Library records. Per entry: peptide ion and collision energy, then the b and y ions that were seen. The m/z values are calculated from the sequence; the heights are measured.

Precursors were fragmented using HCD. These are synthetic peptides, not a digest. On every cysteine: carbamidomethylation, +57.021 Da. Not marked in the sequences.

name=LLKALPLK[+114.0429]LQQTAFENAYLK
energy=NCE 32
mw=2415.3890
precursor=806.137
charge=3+
m/z | abundance % | Ion
147.113 | 23 | y1
227.175 | 24 | b2
260.197 | 31 | y2
355.270 | 21 | b3
423.260 | 30 | y3
426.307 | 90 | b4
442.729 | 5 | y7(2+)
494.297 | 13 | y4
496.337 | 15 | b8(2+)
539.392 | 100 | b5
608.340 | 26 | y5
636.444 | 14 | b6
680.937 | 5 | b11(2+)
737.383 | 27 | y6
749.528 | 20 | b7
834.441 | 11 | y13(2+)
884.451 | 67 | y7
939.510 | 94 | y15(2+)
955.488 | 74 | y8
991.666 | 19 | b8
996.052 | 17 | y16(2+)
997.575 | 7 | b17(2+)
1031.570 | 4 | y17(2+)
1056.536 | 85 | y9
1095.618 | 16 | y18(2+)
1104.750 | 10 | b9
1184.595 | 52 | y10
1232.809 | 7 | b10
1312.653 | 30 | y11
1425.737 | 28 | y12

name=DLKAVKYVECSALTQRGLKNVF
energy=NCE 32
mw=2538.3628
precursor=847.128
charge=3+
m/z | abundance % | Ion
166.086 | 22 | y1
229.118 | 26 | b2
265.155 | 18 | y2
339.203 | 10 | y6(2+)
357.213 | 25 | b3
428.250 | 100 | b4
507.293 | 22 | y4
527.319 | 74 | b5
623.867 | 6 | y11(2+)
647.329 | 10 | b11(2+)
655.414 | 9 | b6
682.848 | 7 | b12(2+)
739.390 | 12 | b13(2+)
747.398 | 22 | y13(2+)
811.920 | 18 | y14(2+)
818.477 | 31 | b7
833.499 | 9 | y7
861.454 | 22 | y15(2+)
917.545 | 13 | b8
931.993 | 18 | b16(2+)
942.985 | 48 | y16(2+)
960.504 | 23 | b17(2+)
961.558 | 20 | y8
1007.033 | 79 | y17(2+)
1017.046 | 40 | b18(2+)
1046.588 | 16 | b9
1056.567 | 37 | y18(2+)
1062.605 | 47 | y9
1081.094 | 59 | b19(2+)
1092.086 | 45 | y19(2+)
1138.115 | 19 | b20(2+)
1156.133 | 11 | y20(2+)
1175.690 | 21 | y10

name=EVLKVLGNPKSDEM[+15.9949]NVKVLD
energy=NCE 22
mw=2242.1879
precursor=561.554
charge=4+
m/z | abundance % | Ion
134.045 | 100 | y1
229.118 | 7 | b2
247.129 | 23 | y2
287.184 | 1 | y5(2+)
344.205 | 4 | y6(2+)
346.197 | 3 | y3
417.723 | 7 | y7(2+)
474.292 | 58 | y4
482.244 | 1 | y8(2+)
519.604 | 6 | b14(3+)
557.619 | 3 | b15(3+)
573.361 | 16 | y5
590.642 | 4 | b16(3+)
634.672 | 3 | y17(3+)
640.864 | 9 | b12(2+)
666.363 | 90 | b18(3+)
672.366 | 25 | y18(3+)
682.450 | 1 | b6
687.404 | 32 | y6
695.848 | 13 | y12(2+)
704.057 | 75 | b19(3+)
705.385 | 22 | b13(2+)
778.903 | 12 | b14(2+)
781.380 | 3 | y14(2+)
835.925 | 14 | b15(2+)
853.514 | 3 | b8
885.459 | 17 | b16(2+)
949.506 | 4 | b17(2+)

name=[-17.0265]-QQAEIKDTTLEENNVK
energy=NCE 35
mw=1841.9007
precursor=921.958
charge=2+
m/z | abundance % | Ion
147.113 | 30 | y1
240.098 | 48 | b2
246.181 | 18 | y2
311.135 | 100 | b3
360.224 | 15 | y3
440.178 | 54 | b4
474.267 | 13 | y4
553.262 | 11 | b5
603.310 | 13 | y5
645.830 | 7 | y11(2+)
732.352 | 15 | y6
796.384 | 11 | b7
802.412 | 3 | y14(2+)
845.436 | 7 | y7
897.431 | 7 | b8
946.484 | 8 | y8
998.479 | 7 | b9
1047.532 | 14 | y9
1162.559 | 23 | y10
1240.606 | 5 | b11
1290.654 | 21 | y11
1369.648 | 4 | b12
1403.738 | 5 | y12

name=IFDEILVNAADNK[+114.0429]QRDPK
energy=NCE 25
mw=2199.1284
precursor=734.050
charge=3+
m/z | abundance % | Ion
147.113 | 3 | y1
244.166 | 48 | y2
261.160 | 20 | b2
376.187 | 10 | b3
500.270 | 1 | y7(2+)
505.229 | 17 | b4
593.302 | 1 | y9(2+)
618.313 | 7 | b5
628.821 | 2 | y10(2+)
685.842 | 14 | y11(2+)
731.397 | 3 | b6
735.376 | 26 | y12(2+)
791.918 | 47 | y13(2+)
830.466 | 1 | b7
848.460 | 25 | y14(2+)
912.982 | 17 | y15(2+)
970.495 | 100 | y16(2+)
978.992 | 6 | b16(2+)
999.533 | 3 | y7
1044.029 | 33 | y17(2+)

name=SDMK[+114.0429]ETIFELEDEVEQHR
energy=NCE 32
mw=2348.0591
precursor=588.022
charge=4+
m/z | abundance % | Ion
175.119 | 21 | y1
203.066 | 22 | b2
312.178 | 26 | y2
334.677 | 7 | y5(2+)
399.199 | 8 | y6(2+)
403.671 | 4 | b6(2+)
440.236 | 28 | y3
456.712 | 25 | y7(2+)
477.556 | 7 | y11(3+)
521.233 | 32 | y8(2+)
569.279 | 62 | y4
576.245 | 5 | b4
577.775 | 85 | y9(2+)
642.297 | 43 | y10(2+)
668.347 | 42 | y5
672.660 | 4 | y15(3+)
705.287 | 11 | b5
715.831 | 100 | y11(2+)
716.341 | 63 | y16(3+)
772.373 | 5 | y12(2+)
797.390 | 27 | y6
806.335 | 49 | b6
887.418 | 5 | y14(2+)
912.417 | 68 | y7
919.419 | 19 | b7
1041.460 | 50 | y8
1066.487 | 5 | b8
1154.544 | 27 | y9
1283.586 | 5 | y10

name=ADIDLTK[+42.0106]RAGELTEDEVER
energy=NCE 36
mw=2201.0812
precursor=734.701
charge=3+
m/z | abundance % | Ion
175.119 | 38 | y1
187.071 | 24 | b2
300.155 | 15 | b3
304.162 | 3 | y2
403.230 | 16 | y3
415.182 | 18 | b4
532.273 | 41 | y4
647.299 | 33 | y5
702.342 | 12 | y12(2+)
776.342 | 25 | y6
787.394 | 23 | y13(2+)
837.918 | 64 | y14(2+)
877.390 | 46 | y7
894.460 | 60 | y15(2+)
951.974 | 100 | y16(2+)
955.521 | 7 | b8
990.474 | 21 | y8
1008.516 | 19 | y17(2+)
1026.558 | 8 | b9
1066.029 | 4 | y18(2+)
1119.516 | 3 | y9
1176.538 | 14 | y10
1212.622 | 15 | b11
1247.575 | 15 | y11

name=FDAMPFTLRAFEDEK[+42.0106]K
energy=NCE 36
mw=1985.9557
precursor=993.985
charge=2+
m/z | abundance % | Ion
147.113 | 13 | y1
263.103 | 100 | b2
317.218 | 24 | y2
334.140 | 72 | b3
446.261 | 3 | y3
561.288 | 3 | y4
761.899 | 16 | y12(2+)
837.399 | 3 | y6
908.436 | 7 | y7
1064.537 | 2 | y8
1278.669 | 3 | y10
1425.737 | 11 | y11
1522.790 | 41 | y12
1541.709 | 12 | b13